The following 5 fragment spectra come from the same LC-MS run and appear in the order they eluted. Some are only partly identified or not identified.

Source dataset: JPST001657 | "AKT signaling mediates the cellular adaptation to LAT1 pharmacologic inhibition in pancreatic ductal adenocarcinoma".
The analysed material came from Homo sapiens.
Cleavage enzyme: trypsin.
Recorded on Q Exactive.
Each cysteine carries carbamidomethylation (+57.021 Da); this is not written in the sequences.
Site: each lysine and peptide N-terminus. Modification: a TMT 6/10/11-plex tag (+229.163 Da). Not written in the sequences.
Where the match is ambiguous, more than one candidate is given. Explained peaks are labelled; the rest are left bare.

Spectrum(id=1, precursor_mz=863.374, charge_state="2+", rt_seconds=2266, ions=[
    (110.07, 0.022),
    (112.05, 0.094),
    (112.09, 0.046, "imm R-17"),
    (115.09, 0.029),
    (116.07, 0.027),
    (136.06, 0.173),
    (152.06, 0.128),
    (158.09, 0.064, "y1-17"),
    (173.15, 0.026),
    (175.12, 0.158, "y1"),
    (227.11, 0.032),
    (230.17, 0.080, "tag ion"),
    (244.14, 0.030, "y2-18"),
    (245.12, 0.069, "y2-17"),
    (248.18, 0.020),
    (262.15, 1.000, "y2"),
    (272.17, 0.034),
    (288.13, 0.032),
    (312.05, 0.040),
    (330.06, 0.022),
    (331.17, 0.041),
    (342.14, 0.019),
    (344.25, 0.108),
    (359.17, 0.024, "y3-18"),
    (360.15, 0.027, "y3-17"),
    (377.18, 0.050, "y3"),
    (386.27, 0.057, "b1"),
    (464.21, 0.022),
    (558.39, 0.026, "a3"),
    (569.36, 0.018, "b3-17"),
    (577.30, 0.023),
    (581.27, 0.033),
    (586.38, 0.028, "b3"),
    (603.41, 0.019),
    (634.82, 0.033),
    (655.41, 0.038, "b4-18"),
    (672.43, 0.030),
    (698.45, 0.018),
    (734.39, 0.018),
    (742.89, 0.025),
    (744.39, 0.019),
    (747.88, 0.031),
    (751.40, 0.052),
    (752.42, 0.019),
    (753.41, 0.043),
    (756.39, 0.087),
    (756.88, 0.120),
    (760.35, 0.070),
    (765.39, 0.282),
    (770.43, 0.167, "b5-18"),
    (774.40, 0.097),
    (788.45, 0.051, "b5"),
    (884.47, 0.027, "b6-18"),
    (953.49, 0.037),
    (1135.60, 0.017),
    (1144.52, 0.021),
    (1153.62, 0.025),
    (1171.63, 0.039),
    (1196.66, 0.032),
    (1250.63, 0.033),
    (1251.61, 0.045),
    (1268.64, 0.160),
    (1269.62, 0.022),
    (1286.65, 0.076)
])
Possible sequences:
#1 RTVSDNS[+79.9663]LS[+79.9663]N[+0.9840]SR (prob. 0.70)
#2 other (prob. 0.30)

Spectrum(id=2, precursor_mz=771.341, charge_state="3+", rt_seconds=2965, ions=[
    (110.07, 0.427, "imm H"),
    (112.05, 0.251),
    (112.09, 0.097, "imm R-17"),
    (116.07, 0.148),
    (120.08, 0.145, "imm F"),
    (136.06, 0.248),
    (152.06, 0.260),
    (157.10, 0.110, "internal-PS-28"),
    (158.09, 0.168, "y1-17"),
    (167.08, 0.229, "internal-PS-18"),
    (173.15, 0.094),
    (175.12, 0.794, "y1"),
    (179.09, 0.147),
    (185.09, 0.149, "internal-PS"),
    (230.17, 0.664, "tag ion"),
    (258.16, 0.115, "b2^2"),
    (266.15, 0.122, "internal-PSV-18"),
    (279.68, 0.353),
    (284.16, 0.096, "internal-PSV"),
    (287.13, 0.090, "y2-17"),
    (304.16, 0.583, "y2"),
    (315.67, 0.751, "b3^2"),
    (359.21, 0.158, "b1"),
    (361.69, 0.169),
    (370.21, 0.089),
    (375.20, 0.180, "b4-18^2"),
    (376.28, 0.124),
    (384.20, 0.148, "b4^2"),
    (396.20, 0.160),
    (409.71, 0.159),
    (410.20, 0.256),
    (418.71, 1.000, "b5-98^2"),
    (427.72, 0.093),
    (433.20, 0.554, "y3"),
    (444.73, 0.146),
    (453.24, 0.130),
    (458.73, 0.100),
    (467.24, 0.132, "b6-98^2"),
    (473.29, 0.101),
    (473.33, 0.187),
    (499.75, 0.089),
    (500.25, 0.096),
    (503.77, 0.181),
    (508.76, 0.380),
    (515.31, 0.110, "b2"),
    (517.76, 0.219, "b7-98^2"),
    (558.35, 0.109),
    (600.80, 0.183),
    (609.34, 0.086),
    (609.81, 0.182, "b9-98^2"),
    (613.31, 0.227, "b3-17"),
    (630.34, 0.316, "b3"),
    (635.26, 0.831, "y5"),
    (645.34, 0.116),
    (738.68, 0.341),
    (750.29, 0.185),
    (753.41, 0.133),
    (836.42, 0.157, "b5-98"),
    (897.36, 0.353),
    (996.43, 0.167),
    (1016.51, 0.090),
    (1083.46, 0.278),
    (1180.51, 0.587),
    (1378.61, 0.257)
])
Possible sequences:
#1 ERDHS[+79.9663]PTPSVFNSDEER via the M+1 peak (prob. 0.85)
#2 other (prob. 0.15)
Monoisotopic mass: 2310.0117 Da | Order not shown by the fragments: S5-N12, S13-D14

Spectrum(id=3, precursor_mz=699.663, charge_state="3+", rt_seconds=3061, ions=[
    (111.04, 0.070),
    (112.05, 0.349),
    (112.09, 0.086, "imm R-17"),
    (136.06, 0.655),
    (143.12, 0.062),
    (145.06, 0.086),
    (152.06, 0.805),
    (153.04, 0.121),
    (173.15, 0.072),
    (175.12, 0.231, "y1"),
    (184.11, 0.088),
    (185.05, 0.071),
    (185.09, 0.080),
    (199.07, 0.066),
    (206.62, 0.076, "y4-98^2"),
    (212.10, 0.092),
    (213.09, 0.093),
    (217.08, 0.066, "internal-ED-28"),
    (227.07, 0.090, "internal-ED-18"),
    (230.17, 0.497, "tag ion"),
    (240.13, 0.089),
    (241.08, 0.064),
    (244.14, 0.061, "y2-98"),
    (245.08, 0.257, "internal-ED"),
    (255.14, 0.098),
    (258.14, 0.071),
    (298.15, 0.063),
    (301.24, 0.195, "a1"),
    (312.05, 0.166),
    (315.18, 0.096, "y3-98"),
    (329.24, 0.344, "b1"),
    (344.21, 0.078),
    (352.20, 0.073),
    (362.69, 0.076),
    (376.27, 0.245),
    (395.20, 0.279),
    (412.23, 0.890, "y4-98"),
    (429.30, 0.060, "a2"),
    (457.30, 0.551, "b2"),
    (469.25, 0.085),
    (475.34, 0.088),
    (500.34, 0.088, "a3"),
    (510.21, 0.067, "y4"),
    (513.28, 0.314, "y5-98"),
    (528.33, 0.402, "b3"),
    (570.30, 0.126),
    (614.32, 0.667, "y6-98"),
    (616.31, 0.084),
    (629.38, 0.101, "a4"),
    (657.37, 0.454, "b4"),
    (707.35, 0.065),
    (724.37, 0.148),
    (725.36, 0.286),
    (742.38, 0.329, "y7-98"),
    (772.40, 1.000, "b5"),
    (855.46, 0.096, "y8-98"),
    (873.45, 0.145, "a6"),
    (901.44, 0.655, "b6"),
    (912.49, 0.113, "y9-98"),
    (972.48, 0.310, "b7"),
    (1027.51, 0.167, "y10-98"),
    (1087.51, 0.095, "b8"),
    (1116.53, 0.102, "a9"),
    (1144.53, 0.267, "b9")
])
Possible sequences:
#1 VQAEDEAN[+0.9840]GLQTTPAS[+79.9663]R (prob. 0.90)
Monoisotopic mass: 2095.9626 Da | Order not shown by the fragments: L10-T13, P14-S16

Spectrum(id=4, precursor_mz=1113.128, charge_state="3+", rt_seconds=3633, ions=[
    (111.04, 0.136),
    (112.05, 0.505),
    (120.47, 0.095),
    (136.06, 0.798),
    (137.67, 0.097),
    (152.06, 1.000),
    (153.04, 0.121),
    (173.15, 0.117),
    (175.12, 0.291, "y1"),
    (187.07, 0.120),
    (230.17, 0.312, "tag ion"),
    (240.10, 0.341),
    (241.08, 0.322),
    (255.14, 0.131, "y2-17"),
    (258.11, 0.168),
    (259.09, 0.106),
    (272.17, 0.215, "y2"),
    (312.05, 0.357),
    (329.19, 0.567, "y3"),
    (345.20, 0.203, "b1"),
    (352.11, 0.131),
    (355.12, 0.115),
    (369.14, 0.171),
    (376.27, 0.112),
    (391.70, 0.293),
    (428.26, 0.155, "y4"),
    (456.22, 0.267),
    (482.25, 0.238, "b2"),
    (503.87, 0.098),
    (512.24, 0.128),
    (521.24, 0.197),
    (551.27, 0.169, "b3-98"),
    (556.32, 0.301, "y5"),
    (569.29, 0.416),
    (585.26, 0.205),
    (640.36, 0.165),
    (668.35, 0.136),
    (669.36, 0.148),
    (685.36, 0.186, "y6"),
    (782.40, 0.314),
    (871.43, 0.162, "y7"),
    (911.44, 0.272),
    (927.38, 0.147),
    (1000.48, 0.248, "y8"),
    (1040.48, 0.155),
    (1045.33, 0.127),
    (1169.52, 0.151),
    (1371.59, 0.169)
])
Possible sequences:
#1 N[+0.9840]HS[+79.9663]VNEEEQEEQGEGSEDEWEQVGPR (prob. 0.90)
Monoisotopic mass: 3336.3531 Da | Order not shown by the fragments: S3-D18

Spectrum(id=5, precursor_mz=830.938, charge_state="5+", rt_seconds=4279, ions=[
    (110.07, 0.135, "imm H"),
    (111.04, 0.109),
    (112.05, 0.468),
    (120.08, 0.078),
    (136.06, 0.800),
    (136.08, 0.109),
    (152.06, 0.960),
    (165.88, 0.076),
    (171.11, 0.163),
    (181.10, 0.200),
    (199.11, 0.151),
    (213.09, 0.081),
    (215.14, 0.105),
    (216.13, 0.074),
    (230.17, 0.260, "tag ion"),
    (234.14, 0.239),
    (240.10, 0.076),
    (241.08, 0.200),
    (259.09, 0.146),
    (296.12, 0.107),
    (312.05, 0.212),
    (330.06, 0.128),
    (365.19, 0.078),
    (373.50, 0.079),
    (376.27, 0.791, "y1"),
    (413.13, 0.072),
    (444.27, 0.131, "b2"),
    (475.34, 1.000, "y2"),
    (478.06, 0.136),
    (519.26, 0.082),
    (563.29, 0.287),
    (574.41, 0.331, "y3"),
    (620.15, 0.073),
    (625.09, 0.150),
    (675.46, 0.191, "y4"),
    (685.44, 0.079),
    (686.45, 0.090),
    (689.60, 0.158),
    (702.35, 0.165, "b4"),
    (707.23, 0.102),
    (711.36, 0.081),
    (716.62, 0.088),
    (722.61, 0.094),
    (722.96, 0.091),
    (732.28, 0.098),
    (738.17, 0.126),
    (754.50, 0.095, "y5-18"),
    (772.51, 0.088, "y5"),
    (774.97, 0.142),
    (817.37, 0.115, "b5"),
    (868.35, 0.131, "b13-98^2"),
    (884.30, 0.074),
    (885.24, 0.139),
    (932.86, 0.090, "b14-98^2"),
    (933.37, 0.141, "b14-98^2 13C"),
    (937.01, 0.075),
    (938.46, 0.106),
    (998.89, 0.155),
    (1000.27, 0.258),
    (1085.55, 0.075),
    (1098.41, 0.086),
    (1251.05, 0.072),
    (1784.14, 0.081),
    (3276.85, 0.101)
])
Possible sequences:
#1 VDEEDS[+79.9663]DEESHHDEMS[+79.9663]EQEEELEDDPTVVK via the M+2 peak (prob. 0.70)
#2 VDEEDSDEES[+79.9663]HHDEMS[+79.9663]EQEEELEDDPTVVK via the M+2 peak (prob. 0.15)